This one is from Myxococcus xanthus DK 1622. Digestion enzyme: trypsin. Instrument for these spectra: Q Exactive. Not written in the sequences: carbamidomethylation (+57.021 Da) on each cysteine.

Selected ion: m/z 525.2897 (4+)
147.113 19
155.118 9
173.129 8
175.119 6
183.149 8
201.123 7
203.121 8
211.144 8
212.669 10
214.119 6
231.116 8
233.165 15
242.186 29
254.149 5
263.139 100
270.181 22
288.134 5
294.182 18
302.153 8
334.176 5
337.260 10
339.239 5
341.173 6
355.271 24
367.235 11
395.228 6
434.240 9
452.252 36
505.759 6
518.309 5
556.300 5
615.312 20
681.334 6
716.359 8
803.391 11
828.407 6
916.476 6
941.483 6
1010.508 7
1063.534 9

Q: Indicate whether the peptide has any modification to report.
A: The answer is no.

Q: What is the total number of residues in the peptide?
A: A total of 18 residues.

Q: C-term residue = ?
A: Lysine, symbol K.

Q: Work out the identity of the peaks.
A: y1 +K at 147.113, y2 +F at 294.182, y3 +T at 395.228, y4 +G at 452.252, y5 +Y at 615.312, y6 +T at 716.359, y7 +S at 803.391, y8 +I at 916.476, y9 +F at 1063.534, b2 +LK at 242.186, b3 +L at 355.271, b9(2+) at 518.309, y4-H2O at 434.240, b3-H2O at 337.260, IS-CO internal at 173.129, LP-CO internal at 183.149, IS internal at 201.123, LP internal at 211.144, YV internal at 263.139, KLP internal at 339.239, PPSYVH internal at 681.334

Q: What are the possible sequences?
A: LKLPPSYVHFISTYGTFK [99%]

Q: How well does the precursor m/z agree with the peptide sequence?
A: The calculated m/z comes out at 525.2898, for an error of -0.1 ppm.

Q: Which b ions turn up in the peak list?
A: b2, b3 and b9.

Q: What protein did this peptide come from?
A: Knr4/Smi1-like domain-containing protein (MXAN_1627, Q1DBU4), residues 49 to 66.

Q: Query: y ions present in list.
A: y1, y2, y3, y4, y5, y6, y7, y8 and y9.